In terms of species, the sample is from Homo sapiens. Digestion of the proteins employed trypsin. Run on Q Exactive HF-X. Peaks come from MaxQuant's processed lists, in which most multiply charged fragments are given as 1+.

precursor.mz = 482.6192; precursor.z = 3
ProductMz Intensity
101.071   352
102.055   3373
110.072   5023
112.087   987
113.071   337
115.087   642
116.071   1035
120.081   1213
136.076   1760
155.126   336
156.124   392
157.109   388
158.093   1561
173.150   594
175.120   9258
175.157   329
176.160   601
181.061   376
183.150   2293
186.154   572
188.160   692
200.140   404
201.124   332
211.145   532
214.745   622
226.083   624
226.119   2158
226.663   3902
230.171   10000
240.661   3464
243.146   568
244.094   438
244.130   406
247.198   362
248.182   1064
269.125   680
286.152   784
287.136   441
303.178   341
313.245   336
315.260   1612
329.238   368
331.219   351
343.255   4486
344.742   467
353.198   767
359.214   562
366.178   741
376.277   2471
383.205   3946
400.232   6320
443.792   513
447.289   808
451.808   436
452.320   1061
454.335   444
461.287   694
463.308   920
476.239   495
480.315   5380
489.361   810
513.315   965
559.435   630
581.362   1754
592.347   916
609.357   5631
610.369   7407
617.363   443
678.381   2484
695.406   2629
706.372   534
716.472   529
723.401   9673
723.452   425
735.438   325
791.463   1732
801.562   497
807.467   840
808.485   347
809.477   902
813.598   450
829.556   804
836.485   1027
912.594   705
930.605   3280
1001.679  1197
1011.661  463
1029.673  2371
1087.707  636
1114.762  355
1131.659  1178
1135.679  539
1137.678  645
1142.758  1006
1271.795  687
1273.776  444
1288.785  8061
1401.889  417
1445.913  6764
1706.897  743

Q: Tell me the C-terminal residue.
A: Residue: arginine (R).

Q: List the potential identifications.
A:
- (tmt)-LHENLPIPQR [99%]

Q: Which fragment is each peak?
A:
175.120 → y1
303.178 → y2
400.232 → y3
513.315 → y4
610.369 → y5
723.452 → y6
343.255 → b1
480.315 → b2
240.661 → b2(2+)
609.357 → b3
723.401 → b4
836.485 → b5
157.109 → y1-18
158.093 → y1-17
286.152 → y2-17
383.205 → y3-17
706.372 → b4-17
353.198 → b4-18(2+)
315.260 → a1
452.320 → a2
581.362 → a3
695.406 → a4
808.485 → a5
183.150 → int. LP-28
211.145 → int. LP
226.083 → int. EN-18
226.119 → int. PQ
244.094 → int. EN
101.071 → Imm-Q
102.055 → Imm-E
110.072 → Imm-H
112.087 → Imm-R-17
230.171 → intact tag

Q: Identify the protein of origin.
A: Delta-1-pyrroline-5-carboxylate synthase (ALDH18A1, P54886), residues 783 to 792.

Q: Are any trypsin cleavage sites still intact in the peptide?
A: No missed cleavages.

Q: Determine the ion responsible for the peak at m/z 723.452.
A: m/z 723.452, ion y6, the last 6 residues (LPIPQR), charge 1+.